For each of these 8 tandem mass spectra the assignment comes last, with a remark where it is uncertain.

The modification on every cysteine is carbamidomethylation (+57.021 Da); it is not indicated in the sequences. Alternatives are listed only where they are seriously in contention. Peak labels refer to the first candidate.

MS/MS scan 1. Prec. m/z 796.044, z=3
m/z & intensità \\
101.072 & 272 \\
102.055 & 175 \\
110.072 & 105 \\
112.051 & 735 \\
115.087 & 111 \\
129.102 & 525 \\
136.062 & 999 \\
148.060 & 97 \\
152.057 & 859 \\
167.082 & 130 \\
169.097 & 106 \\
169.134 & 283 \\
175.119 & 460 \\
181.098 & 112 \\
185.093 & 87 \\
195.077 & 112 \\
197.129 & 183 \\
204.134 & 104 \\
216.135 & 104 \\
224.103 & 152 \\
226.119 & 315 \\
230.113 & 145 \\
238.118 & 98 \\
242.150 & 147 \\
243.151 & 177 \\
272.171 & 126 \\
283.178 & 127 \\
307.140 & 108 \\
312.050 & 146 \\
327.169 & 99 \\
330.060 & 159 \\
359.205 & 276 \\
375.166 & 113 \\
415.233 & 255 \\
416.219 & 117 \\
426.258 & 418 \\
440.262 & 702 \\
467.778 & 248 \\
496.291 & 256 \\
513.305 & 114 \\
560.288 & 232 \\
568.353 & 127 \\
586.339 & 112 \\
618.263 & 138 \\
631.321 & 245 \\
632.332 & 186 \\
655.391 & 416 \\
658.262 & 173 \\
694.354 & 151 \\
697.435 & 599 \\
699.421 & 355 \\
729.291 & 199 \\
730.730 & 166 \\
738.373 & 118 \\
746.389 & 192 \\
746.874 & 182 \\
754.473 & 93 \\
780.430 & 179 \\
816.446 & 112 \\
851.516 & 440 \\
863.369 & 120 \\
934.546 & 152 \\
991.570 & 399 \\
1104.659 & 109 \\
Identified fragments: {"175.119": "y_1", "272.171": "y_2", "440.262": "y_4", "568.353": "y_5", "655.391": "y_6", "851.516": "y_8", "426.258": "y_8(2+)", "658.262": "b_6", "729.291": "b_7", "934.546": "y_9-H3PO4", "467.778": "y_9-H3PO4(2+)", "991.570": "y_10-H3PO4", "496.291": "y_10-H3PO4(2+)", "1104.659": "y_11-H3PO4", "780.430": "y_15-H3PO4(2+)", "375.166": "b_4-H3PO4", "560.288": "b_6-H3PO4", "631.321": "b_7-H3PO4", "181.098": "a_2", "283.178": "PGK internal", "618.263": "PS(ph)PGKA internal", "101.072": "Imm-Q", "102.055": "Imm-E"}
Match: (pyro)-QPS(ph)PGKAPETQLGT(ph)PVSKPAPR
How sure: 0.99
Elemental formula: C98H162N28O37P2
Measured neutral mass: 2385.110 Da
Stretches of unproven order: Q1-K6, P8-T14, P15-V16, P19-A20

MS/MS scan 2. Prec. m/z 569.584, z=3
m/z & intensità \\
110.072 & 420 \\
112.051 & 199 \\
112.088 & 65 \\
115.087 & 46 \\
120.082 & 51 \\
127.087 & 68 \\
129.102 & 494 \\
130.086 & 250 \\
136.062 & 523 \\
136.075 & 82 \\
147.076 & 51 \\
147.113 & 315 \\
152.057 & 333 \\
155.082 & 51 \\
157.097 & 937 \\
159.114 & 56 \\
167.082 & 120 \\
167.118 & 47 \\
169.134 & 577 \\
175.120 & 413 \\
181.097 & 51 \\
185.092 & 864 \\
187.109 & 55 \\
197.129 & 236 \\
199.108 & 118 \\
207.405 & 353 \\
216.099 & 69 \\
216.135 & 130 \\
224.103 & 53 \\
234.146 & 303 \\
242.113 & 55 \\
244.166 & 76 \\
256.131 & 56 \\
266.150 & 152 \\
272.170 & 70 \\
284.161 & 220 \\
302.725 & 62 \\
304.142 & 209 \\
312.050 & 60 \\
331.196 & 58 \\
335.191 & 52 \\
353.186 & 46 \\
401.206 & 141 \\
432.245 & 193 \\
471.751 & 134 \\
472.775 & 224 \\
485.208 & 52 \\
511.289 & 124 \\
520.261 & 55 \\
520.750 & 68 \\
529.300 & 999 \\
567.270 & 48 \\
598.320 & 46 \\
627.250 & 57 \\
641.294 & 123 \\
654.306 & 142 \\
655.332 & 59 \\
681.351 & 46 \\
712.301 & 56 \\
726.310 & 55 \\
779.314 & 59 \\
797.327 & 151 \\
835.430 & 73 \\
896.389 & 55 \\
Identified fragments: {"147.113": "y_1", "234.146": "y_2", "335.191": "y_3", "432.245": "y_4", "529.300": "y_5", "712.301": "y_14(2+)", "185.092": "b_2", "284.161": "b_3", "129.102": "y_1-H2O", "130.086": "y_1-NH3", "216.135": "y_2-H2O", "511.289": "y_5-H2O", "598.320": "y_6-H3PO4", "167.082": "b_2-H2O", "266.150": "b_3-H2O", "353.186": "b_4-H2O", "641.294": "b_8-H2O", "157.097": "a_2", "159.114": "VS-CO internal", "169.134": "PV-CO internal", "181.097": "PT-H2O internal", "187.109": "VS internal", "197.129": "PV internal", "199.108": "PT internal", "216.099": "NT internal", "110.072": "Imm-H"}
Match: SPVSSSGGHNTS(ph)PPTSK
How sure: 0.75
Could also be: SPVSSSGGHNT(ph)SPPTSK 0.05; SPVSSS(ph)GGHNTSPPTSK 0.05
Measured neutral mass: 1705.730 Da

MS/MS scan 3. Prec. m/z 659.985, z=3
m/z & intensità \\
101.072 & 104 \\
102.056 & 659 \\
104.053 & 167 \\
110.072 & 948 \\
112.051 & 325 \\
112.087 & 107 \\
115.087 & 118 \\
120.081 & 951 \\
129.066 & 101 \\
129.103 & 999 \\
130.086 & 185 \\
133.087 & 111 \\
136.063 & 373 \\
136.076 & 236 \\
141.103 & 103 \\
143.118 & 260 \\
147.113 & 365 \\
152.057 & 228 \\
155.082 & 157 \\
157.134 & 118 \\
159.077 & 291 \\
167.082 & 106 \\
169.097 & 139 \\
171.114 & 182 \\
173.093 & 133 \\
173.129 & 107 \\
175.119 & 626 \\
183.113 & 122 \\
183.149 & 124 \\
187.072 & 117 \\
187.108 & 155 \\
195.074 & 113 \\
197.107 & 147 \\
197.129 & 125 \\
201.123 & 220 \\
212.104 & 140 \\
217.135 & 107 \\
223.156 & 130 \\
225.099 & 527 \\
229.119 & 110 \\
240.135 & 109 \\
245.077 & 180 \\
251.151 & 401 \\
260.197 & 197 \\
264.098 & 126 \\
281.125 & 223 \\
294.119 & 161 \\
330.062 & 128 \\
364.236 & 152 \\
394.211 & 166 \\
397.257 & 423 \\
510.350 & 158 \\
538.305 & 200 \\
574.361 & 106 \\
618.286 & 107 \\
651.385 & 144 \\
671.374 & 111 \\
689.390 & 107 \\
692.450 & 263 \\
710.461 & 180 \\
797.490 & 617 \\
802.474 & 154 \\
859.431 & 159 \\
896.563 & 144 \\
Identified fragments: {"147.113": "y_1", "260.197": "y_2", "397.257": "y_3", "510.350": "y_4", "710.461": "y_6", "797.490": "y_7", "896.563": "y_8", "212.104": "b_2", "129.103": "y_1-H2O", "130.086": "y_1-NH3", "692.450": "y_6-H2O", "195.074": "b_2-NH3", "281.125": "b_3-H3PO4", "394.211": "b_4-H3PO4", "364.236": "LLH internal", "102.056": "Imm-E", "104.053": "Imm-M", "110.072": "Imm-H"}
Match: NPS(ph)LMGSDEAVSSLLHLK
How sure: 0.85
Could also be: NPSLMGS(ph)DEAVSSLLHLK 0.15
Elemental formula: C81H137N22O31PS
Measured neutral mass: 1976.933 Da
Stretches of unproven order: N1-P2, S3-A10, S13-L14

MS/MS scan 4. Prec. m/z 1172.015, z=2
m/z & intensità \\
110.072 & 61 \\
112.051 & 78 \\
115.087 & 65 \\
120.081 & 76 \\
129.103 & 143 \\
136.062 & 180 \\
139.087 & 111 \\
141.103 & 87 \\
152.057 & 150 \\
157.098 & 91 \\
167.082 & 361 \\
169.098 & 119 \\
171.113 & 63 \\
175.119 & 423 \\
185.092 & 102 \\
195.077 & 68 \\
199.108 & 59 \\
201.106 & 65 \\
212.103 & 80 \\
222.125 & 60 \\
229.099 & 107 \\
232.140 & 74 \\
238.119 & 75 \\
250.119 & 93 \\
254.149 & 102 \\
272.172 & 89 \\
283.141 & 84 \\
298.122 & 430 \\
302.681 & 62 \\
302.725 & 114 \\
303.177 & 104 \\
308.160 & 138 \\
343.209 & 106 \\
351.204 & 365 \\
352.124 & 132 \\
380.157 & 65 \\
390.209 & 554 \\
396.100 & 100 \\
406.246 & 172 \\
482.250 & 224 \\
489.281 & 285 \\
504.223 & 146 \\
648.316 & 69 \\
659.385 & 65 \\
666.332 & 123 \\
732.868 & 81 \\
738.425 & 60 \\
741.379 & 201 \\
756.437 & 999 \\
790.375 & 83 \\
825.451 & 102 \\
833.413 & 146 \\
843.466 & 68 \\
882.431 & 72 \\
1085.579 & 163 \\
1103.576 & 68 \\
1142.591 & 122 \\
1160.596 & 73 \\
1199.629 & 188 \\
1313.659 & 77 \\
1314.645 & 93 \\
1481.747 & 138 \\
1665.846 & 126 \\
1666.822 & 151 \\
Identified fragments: {"175.119": "y_1", "303.177": "y_2", "390.209": "y_3", "489.281": "y_4", "659.385": "y_6", "756.437": "y_7", "790.375": "y_15(2+)", "352.124": "b_3", "738.425": "y_7-H2O", "825.451": "y_8-H3PO4", "1085.579": "y_10-H3PO4", "1142.591": "y_11-H3PO4", "1199.629": "y_12-H3PO4", "1313.659": "y_13-H3PO4", "1481.747": "y_15-H3PO4", "741.379": "y_15-H3PO4(2+)", "1665.846": "y_17-H3PO4", "833.413": "y_17-H3PO4(2+)", "254.149": "b_3-H3PO4", "351.204": "b_4-H3PO4", "482.250": "b_5-H3PO4", "666.332": "b_7-H3PO4", "141.103": "PA-CO internal", "157.098": "PS-CO internal", "167.082": "PS-H2O internal", "169.098": "PA internal", "171.113": "GL internal", "185.092": "PS internal", "201.106": "PM-CO internal", "212.103": "GGP internal", "229.099": "PM internal", "283.141": "PAN internal", "396.100": "S(ph)PM internal"}
Match: AIS(ph)PMPSPANGGPYS(ph)PGLVSQR
How sure: 0.99
Elemental formula: C95H153N27O36P2S
Measured neutral mass: 2342.015 Da
Stretches of unproven order: A1-S3, P4-S7, P8-S15, G17-L18

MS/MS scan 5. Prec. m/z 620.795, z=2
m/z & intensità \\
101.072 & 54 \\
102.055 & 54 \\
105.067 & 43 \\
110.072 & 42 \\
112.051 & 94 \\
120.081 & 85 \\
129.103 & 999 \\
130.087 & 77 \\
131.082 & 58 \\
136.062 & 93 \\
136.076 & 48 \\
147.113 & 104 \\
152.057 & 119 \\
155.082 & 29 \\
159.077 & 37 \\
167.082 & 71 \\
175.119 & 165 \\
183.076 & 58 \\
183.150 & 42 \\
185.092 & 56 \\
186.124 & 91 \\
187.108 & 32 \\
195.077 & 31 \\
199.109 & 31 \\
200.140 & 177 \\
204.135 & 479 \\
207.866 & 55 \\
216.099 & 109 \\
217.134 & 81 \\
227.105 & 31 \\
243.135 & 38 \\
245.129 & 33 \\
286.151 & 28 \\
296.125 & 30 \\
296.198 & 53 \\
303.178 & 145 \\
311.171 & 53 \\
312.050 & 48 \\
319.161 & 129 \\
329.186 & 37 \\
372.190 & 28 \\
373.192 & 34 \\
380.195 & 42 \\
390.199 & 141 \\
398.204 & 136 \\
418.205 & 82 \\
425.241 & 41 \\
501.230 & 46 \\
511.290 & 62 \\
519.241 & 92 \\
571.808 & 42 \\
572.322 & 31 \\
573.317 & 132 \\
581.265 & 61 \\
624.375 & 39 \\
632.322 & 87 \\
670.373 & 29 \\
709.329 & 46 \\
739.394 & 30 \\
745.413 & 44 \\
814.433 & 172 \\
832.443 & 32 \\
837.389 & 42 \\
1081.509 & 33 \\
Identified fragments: {"147.113": "y_1", "204.135": "y_2", "319.161": "y_3", "390.199": "y_4", "519.241": "y_5", "632.322": "y_6", "745.413": "y_7", "329.186": "b_3", "129.103": "y_1-H2O", "130.087": "y_1-NH3", "186.124": "y_2-H2O", "187.108": "y_2-NH3", "372.190": "y_4-H2O", "501.230": "y_5-H2O", "814.433": "y_8-H3PO4", "183.076": "b_2-H2O", "311.171": "b_3-H2O", "398.204": "b_4-H3PO4", "511.290": "b_5-H3PO4", "624.375": "b_6-H3PO4", "102.055": "a_1", "571.808": "precursor-H3PO4(2+)"}
Match: (ac)-SAKS(ph)ILEADGK
How sure: 0.70
Could also be: (ac)-S(ph)AKSILEADGK 0.30
Measured neutral mass: 1239.575 Da

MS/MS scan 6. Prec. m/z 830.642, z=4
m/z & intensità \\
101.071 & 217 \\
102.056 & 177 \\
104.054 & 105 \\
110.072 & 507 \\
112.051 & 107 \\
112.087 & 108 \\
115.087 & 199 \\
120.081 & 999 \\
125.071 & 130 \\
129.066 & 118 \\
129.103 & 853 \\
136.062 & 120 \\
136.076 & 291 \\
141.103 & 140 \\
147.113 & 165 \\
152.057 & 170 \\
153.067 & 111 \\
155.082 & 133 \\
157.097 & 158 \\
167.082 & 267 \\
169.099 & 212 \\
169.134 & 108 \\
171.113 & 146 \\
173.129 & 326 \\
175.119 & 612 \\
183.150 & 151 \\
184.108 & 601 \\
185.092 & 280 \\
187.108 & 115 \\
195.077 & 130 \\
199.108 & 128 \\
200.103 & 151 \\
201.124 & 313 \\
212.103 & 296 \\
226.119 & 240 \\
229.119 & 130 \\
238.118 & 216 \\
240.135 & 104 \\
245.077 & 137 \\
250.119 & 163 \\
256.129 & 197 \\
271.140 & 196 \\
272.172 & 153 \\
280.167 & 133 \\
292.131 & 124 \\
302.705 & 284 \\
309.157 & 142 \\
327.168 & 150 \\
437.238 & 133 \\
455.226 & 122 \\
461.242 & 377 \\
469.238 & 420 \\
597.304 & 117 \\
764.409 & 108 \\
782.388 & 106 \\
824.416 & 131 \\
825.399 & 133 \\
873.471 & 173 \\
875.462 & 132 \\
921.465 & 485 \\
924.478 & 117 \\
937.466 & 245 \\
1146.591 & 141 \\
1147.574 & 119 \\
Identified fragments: {"175.119": "y_1", "824.416": "y_7", "921.465": "y_8", "461.242": "y_8(2+)", "1146.591": "y_10", "212.103": "b_2", "309.157": "b_3", "195.077": "b_2-NH3", "292.131": "b_3-NH3", "184.108": "a_2", "238.118": "PSA-H2O internal", "256.129": "PSA internal", "271.140": "AAQ internal", "327.168": "PSAA internal", "455.226": "PSAAQ internal", "101.071": "Imm-Q", "104.054": "Imm-M", "110.072": "Imm-H", "112.087": "Imm-R-NH3", "136.076": "Imm-Y"}
Match: NPPSAAQAAM(ox)PSLKPYHTQS(ph)PQPPHMNVAR
How sure: 0.30
Could also be: NPPS(ph)AAQAAM(ox)PSLKPYHTQSPQPPHMNVAR 0.10; NPPSAAQAAM(ox)PS(ph)LKPYHTQSPQPPHMNVAR 0.05; NPPSAAQAAM(ox)PSLKPY(ph)HTQSPQPPHMNVAR 0.05
Measured neutral mass: 3318.539 Da

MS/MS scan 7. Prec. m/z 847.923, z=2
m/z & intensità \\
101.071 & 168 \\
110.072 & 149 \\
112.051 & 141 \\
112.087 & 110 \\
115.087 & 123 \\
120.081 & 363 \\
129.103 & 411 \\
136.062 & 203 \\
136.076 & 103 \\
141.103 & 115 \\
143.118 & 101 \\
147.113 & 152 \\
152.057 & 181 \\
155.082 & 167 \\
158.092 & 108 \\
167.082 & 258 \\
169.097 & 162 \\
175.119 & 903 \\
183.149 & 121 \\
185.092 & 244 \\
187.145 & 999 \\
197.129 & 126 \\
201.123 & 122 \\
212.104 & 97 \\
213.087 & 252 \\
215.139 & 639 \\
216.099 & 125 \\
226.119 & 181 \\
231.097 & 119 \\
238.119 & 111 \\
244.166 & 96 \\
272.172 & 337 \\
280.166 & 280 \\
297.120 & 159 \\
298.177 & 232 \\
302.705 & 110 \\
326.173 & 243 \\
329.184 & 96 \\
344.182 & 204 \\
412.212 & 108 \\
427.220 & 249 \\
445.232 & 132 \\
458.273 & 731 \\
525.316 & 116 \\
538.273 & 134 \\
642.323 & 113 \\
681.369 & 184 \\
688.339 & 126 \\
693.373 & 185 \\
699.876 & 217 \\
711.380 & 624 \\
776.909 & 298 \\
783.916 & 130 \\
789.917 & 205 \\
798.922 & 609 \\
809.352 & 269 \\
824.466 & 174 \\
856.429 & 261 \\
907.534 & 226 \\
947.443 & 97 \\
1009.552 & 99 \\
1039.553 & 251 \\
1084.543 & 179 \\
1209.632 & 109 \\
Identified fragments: {"175.119": "y_1", "458.273": "y_4", "809.352": "y_7", "215.139": "b_2", "344.182": "b_3", "445.232": "b_4", "158.092": "y_1-NH3", "711.380": "y_7-H3PO4", "824.466": "y_8-H3PO4", "1039.553": "y_10-H3PO4", "197.129": "b_2-H2O", "326.173": "b_3-H2O", "427.220": "b_4-H2O", "187.145": "a_2", "167.082": "PS-H2O internal", "185.092": "PS internal", "201.123": "LS internal", "213.087": "ET-H2O internal", "216.099": "SQ internal", "231.097": "ET internal", "280.166": "LPS-H2O internal", "298.177": "LPS internal", "329.184": "LSQ internal", "101.071": "Imm-Q", "112.087": "Imm-R-NH3"}
Match: TIETLSQLPSS(ph)PSVR
How sure: 0.80
Could also be: TIETLSQLPS(ph)SPSVR 0.20
Measured neutral mass: 1693.831 Da

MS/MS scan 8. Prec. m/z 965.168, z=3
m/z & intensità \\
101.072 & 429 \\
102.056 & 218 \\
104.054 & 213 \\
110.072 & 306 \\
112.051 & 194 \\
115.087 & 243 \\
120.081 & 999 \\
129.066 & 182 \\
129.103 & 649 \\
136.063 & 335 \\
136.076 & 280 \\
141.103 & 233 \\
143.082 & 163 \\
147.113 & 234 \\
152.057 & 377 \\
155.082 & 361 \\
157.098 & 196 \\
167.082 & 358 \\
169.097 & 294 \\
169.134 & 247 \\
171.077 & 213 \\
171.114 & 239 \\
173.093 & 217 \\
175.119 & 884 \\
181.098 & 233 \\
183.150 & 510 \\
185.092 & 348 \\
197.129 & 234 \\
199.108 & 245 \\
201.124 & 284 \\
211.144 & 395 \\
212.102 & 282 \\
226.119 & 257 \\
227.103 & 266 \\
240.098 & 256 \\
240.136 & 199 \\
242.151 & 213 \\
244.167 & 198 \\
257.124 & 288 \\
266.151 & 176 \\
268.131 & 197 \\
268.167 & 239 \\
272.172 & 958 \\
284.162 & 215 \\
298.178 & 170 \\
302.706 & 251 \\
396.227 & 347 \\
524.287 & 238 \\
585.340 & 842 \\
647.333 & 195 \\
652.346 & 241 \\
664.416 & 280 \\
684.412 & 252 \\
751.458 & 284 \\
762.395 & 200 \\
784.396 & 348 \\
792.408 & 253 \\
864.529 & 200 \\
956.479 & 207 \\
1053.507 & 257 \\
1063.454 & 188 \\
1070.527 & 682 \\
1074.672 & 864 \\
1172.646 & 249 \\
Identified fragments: {"175.119": "y_1", "272.172": "y_2", "762.395": "y_6", "1172.646": "y_10", "784.396": "b_7", "956.479": "b_9", "1070.527": "b_10", "647.333": "y_5-H2O", "664.416": "y_6-H3PO4", "864.529": "y_8-H3PO4", "1074.672": "y_10-H3PO4", "652.346": "b_6-NH3", "1053.507": "b_10-NH3", "101.072": "a_1", "268.167": "PGL internal", "298.178": "LSP internal", "396.227": "PGLQ internal", "524.287": "PGLQQ internal", "102.056": "Imm-E"}
Match: QRAEALDTANPGLQQQPLLSPLLS(ph)PR
How sure: 0.90
Elemental formula: C122H206N37O42P
Measured neutral mass: 2892.482 Da
Stretches of unproven order: Q1-D7, T8-A9, P11-Q16, P17-S20, P21-S24

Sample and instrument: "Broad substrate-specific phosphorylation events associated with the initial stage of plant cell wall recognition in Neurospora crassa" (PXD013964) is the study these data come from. Derived from Neurospora crassa. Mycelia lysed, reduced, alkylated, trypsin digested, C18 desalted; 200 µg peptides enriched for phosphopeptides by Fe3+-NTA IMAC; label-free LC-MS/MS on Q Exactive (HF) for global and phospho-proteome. Digested with trypsin.